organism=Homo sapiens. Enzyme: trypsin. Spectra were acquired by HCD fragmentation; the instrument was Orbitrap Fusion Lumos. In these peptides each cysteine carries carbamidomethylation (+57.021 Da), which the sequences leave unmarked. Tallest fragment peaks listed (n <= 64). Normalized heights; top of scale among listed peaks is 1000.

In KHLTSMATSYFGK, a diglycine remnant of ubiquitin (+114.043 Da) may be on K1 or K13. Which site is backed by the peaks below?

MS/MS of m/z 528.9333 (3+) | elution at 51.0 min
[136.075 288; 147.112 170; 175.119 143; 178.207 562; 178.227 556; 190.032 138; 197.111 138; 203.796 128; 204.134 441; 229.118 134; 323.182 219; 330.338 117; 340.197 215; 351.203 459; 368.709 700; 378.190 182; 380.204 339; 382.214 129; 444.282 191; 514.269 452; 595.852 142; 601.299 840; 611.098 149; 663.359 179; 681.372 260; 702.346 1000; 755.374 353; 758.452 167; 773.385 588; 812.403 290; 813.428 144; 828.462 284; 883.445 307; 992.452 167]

With the modification on K1 there is a fit to y5 at 601.299, y6 at 702.346 and y7 at 773.385; with it on K13 there is not. The peptide is K(gg)HLTSMATSYFGK; the site is K1.

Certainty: confident, 99%
Matched peaks: 136.08 Imm-Y | 147.11 y1 | 204.13 y2 | 351.20 y3 | 378.19 y7-H2O(2+) | 380.20 b2 | 514.27 y4 | 601.30 y5 | 663.36 b5-H2O | 681.37 b5 | 702.35 y6 | 755.37 y7-H2O | 773.39 y7 | 812.40 b6 | 883.45 b7